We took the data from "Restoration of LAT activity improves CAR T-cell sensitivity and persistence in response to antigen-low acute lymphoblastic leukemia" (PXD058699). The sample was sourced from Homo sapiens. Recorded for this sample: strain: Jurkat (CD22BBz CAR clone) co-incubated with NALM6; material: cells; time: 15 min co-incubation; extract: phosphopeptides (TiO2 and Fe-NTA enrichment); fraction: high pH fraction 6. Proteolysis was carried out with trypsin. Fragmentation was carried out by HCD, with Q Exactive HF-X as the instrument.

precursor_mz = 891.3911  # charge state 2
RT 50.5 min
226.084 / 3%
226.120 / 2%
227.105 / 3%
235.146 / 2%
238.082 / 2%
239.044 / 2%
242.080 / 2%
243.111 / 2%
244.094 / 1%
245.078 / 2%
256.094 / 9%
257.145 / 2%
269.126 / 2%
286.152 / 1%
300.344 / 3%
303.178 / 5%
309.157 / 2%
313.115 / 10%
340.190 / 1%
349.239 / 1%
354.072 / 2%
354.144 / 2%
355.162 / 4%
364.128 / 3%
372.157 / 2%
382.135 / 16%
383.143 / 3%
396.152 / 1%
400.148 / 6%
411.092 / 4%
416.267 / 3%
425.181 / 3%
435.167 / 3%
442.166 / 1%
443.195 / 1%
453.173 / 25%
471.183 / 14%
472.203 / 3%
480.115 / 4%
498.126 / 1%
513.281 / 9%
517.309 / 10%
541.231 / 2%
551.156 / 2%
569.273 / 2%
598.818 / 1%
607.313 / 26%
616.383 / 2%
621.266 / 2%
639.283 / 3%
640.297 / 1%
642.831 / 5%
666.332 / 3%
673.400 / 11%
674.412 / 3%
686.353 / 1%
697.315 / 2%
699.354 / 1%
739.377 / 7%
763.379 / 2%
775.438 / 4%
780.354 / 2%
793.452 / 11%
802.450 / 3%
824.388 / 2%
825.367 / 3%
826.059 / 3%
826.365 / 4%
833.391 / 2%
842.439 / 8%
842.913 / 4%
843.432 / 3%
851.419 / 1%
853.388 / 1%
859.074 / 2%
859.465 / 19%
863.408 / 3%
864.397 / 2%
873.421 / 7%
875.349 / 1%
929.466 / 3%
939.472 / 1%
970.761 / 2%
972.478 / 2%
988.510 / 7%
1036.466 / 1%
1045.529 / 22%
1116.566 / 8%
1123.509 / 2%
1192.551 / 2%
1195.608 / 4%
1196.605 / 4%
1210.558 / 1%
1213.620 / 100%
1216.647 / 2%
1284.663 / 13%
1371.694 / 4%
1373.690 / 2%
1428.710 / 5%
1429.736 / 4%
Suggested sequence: S[+79.9663]ADGSAPAGEGEGVTLQR (prob. 0.99)
Mods: phosphorylation on S1
Calculated monoisotopic mass: 1780.7629 Da
Precursor mass error: +2.7 ppm
Intensity explained: 62%
From protein: Large neutral amino acids transporter small subunit 1 (SLC7A5, Q01650)
Measured neutral mass: 1780.768 Da
Marked peaks: 226.120 [internal PAG]; 239.044 [b2]; 244.094 [internal ADG]; 256.094 [b3-H3PO4]; 286.152 [y2-NH3]; 303.178 [y2]; 313.115 [b4-H3PO4]; 354.072 [b3]; 355.162 [internal PAGE]; 400.148 [b5-H3PO4]; 411.092 [b4]; 416.267 [y3]; 471.183 [b6-H3PO4]; 480.115 [b5-H2O]; 498.126 [b5]; 517.309 [y4]; 551.156 [b6-H2O]; 607.313 [y12++]; 616.383 [y5]; 639.283 [b8-H3PO4]; 642.831 [y13++]; 673.400 [y6]; 686.353 [y14++]; 802.450 [y7]; 842.439 [y8-NH3]; 859.465 [y8]; 988.510 [y9]; 1045.529 [y10]; 1116.566 [y11]; 1195.608 [y12-H2O]; 1196.605 [y12-NH3]; 1213.620 [y12]; 1284.663 [y13]; 1371.694 [y14]; 1428.710 [y15]